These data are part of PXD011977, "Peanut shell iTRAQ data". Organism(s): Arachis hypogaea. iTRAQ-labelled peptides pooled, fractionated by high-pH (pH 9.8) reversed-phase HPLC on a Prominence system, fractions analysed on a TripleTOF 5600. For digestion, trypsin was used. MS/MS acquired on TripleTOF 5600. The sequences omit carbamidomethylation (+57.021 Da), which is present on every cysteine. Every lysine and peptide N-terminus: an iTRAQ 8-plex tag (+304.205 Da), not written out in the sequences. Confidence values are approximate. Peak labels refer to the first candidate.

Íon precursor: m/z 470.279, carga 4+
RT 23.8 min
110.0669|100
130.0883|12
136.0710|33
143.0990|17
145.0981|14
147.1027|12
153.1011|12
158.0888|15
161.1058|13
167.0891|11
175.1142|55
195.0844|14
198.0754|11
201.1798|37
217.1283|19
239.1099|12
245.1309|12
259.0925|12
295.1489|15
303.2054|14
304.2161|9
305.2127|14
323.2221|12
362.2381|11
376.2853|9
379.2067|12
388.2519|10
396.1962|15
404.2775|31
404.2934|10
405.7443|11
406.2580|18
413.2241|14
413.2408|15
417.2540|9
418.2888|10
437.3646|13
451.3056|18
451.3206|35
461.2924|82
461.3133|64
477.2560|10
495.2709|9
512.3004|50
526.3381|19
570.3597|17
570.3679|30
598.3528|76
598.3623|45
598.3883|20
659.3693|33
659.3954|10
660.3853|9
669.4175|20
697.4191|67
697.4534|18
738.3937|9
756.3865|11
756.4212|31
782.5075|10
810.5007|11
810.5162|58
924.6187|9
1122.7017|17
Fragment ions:
413.2241	y3
512.3004	y4
659.3693	y5
756.4212	y6
404.2775	b1
598.3623	b3
697.4191	b4
810.5162	b5
526.3381	b7++
1122.7017	b8
295.1489	y2-NH3
396.1962	y3-NH3
495.2709	y4-NH3
738.3937	y6-H2O
376.2853	a1
570.3679	a3
305.2127	intact tag
Suggested sequence: VGHVLLQAPFVTHR
Chance of being right: 0.99
Share of listed intensity explained: 32%
Cleavages seen: 9 of 13
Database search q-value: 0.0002
From protein: Amidase domain-containing protein (Ahy_B03g062391, A0A444ZUG5)
Precursor neutral mass: 1877.087 Da